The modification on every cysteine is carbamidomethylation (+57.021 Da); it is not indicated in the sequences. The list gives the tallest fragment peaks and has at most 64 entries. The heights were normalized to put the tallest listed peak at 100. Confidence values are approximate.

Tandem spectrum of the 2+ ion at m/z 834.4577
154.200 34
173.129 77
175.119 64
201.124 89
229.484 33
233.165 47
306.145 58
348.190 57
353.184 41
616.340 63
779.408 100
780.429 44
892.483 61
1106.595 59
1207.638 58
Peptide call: SIFLTDVIYGIGVDR - 0.99
Calculated mass: 1666.8930 Da
Precursor mass error: +4.7 ppm
Intensity explained: 71%
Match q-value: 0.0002
Neutral mass: 1666.901 Da
Stretches of unproven order: S1-I2, D6-V7, G10-D14
Peak labels: [(173.129, "a2"), (175.119, "y1"), (201.124, "b2"), (348.190, "b3"), (616.340, "y6"), (779.408, "y7"), (892.483, "y8"), (1106.595, "y10"), (1207.638, "y11")]

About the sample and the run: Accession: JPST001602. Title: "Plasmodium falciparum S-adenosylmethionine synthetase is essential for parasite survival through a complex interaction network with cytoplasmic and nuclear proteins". The sample: organism: Plasmodium falciparum; strain: NF54; extract: streptavidin pull-down of biotinylated proteins; method: nanoLC-MS/MS Orbitrap Exploris 480 DDA positive mode. The proteins underwent trypsin digestion. Method used for fragmentation: HCD.